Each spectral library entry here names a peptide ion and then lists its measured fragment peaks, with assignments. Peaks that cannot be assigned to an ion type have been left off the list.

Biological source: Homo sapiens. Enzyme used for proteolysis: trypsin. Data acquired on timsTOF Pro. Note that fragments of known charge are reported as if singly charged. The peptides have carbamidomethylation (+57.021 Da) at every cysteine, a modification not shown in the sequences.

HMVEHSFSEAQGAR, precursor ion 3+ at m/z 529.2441
718.348: I = 999 [y7]
1585.723: I = 697 [p]
865.415: I = 572 [y8]
631.316: I = 548 [y6]
721.310: I = 541 [b6]
497.218: I = 510 [b4]
952.444: I = 353 [y9]
502.272: I = 346 [y5]
469.221: I = 229 [a4]
1317.627: I = 191 [y12]
1089.522: I = 179 [y10]
1084.448: I = 168 [b9]
317.637: I = 166 [b5++]
634.280: I = 158 [b5]
431.235: I = 148 [y4]
1430.642: I = 142 [y13-H2O]
533.723: I = 137 [b9-H2O++]
1155.492: I = 112 [b10]
352.149: I = 103 [b6-H2O++]
609.777: I = 96 [y11++]
724.840: I = 95 [y13++]
847.409: I = 85 [y8-H2O]
934.444: I = 84 [y9-H2O]
850.367: I = 82 [b7-H2O]
703.305: I = 70 [b6-H2O]
468.213: I = 59 [y9-NH3++]
414.212: I = 58 [y4-NH3]
368.175: I = 55 [b3]
303.180: I = 51 [y3]
1218.550: I = 44 [y11]
Estimated probability: 99%

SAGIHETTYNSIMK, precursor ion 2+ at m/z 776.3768
1551.749: I = 999 [p]
1393.667: I = 60 [y12]
767.868: I = 56 [p-NH3++]
1223.571: I = 52 [y10]
1074.491: I = 48 [b10]
1143.498: I = 28 [b11-H2O]
595.286: I = 23 [b6]
958.466: I = 22 [y8 isotope]
957.469: I = 21 [y8]
1086.498: I = 19 [y9]
391.237: I = 18 [y3]
767.382: I = 17 [p-H2O++]
668.830: I = 14 [y11++]
581.263: I = 13 [b11++]
592.313: I = 12 [y5]
1161.510: I = 12 [b11]
Estimated probability: 99%

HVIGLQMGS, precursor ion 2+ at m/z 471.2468
648.383: I = 999 [b6]
520.325: I = 751 [b5]
407.239: I = 352 [b4]
492.330: I = 209 [a5]
620.388: I = 117 [a6]
350.217: I = 99 [b3]
237.134: I = 78 [b2]
332.206: I = 64 [b3-H2O]
779.427: I = 62 [b7]
631.350: I = 49 [b6-NH3]
404.161: I = 33 [y4-H2O]
430.215: I = 31 [internal GLQM]
630.367: I = 26 [b6-H2O]
819.413: I = 21 [b8-NH3]
276.102: I = 19 [y3-H2O]
Estimated probability: 99%

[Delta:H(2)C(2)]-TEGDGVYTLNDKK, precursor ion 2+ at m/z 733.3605
881.478: I = 999 [y7]
1037.557: I = 702 [y9]
718.413: I = 430 [y6]
1209.620: I = 397 [y11]
724.356: I = 324 [p-H2O++]
314.133: I = 257 [b3]
486.181: I = 217 [b5]
660.828: I = 211 [y12-H2O++]
359.118: I = 207 [internal EGDG]
669.837: I = 205 [y12++]
257.110: I = 198 [b2]
1152.581: I = 191 [y10]
617.362: I = 184 [y5]
275.212: I = 156 [y2]
358.173: I = 151 [internal NDK]
557.257: I = 149 [a6]
429.158: I = 110 [b4]
585.240: I = 97 [b6]
Estimated probability: 90%